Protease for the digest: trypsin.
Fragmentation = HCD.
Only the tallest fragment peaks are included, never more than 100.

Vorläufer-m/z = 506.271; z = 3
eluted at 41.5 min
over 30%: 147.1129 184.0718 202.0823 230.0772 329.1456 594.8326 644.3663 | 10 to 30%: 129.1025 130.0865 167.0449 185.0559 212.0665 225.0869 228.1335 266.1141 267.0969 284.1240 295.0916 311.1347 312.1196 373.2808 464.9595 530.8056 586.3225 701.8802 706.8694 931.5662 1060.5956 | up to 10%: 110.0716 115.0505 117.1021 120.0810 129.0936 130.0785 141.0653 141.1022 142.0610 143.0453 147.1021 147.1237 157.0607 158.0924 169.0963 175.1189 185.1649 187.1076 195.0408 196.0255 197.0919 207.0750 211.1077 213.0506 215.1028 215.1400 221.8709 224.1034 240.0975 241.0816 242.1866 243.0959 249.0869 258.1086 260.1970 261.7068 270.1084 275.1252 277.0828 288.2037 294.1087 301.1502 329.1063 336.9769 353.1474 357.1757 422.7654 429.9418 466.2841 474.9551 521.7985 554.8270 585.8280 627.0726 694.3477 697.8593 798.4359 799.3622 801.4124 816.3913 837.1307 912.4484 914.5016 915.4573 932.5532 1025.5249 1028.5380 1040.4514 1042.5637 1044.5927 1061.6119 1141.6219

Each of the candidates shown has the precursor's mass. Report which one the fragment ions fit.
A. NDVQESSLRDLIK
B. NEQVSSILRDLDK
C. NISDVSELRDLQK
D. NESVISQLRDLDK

Option A.

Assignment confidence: high
Ion assignments: 147.1129 y1, 260.1970 y2, 373.2808 y3, 422.7654 y7^2, 466.2841 y8^2, 1060.5956 y9, 530.8056 y9^2, 594.8326 y10^2, 644.3663 y11^2, 701.8802 y12^2, 230.0772 b2, 329.1456 b3, 129.1025 y1-18, 130.0865 y1-17, 242.1866 y2-18, 521.7985 y9-18^2, 585.8280 y10-18^2, 586.3225 y10-17^2, 212.0665 b2-18, 213.0506 b2-17, 311.1347 b3-18, 312.1196 b3-17, 202.0823 a2, 301.1502 a3, 187.1076 internal-DV-28, 215.1028 internal-DV, 228.1335 internal-VQ, 240.0975 internal-QE-18, 258.1086 internal-QE, 357.1757 internal-VQE